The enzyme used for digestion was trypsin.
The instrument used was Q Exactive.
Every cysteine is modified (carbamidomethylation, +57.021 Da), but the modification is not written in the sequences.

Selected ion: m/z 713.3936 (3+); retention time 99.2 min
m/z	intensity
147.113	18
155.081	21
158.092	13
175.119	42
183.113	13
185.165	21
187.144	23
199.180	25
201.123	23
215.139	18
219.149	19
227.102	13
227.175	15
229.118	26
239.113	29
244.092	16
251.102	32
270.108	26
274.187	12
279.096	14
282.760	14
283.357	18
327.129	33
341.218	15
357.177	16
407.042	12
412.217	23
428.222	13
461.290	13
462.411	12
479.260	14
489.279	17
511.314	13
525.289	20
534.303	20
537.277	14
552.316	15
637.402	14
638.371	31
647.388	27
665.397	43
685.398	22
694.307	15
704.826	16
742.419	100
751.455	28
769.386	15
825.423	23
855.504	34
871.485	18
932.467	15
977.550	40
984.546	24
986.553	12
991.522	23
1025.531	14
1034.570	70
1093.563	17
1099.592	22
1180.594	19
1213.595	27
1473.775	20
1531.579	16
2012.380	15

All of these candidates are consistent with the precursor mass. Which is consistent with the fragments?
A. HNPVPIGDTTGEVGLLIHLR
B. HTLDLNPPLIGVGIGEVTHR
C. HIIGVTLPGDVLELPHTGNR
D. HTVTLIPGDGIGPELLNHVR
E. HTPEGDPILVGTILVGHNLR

Answer: D, HTVTLIPGDGIGPELLNHVR. The number of matched b and y ions is 1 for A, 2 for B, 1 for C, 13 for D and 4 for E.

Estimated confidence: 0.99
Fragment ions: y1-NH3 = 158.09 | y1 = 175.12 | b2 = 239.11 | int(PGD) = 270.11 | y2 = 274.19 | int(PGDG) = 327.13 | int(LLN) = 341.22 | y8^2+ = 489.28 | y4 = 525.29 | b5-H2O = 534.30 | b5 = 552.32 | a6 = 637.40 | y5 = 638.37 | b6-H2O = 647.39 | b6 = 665.40 | y6 = 751.46 | y8 = 977.55 | b10 = 991.52 | y9 = 1034.57 | y14 = 1473.78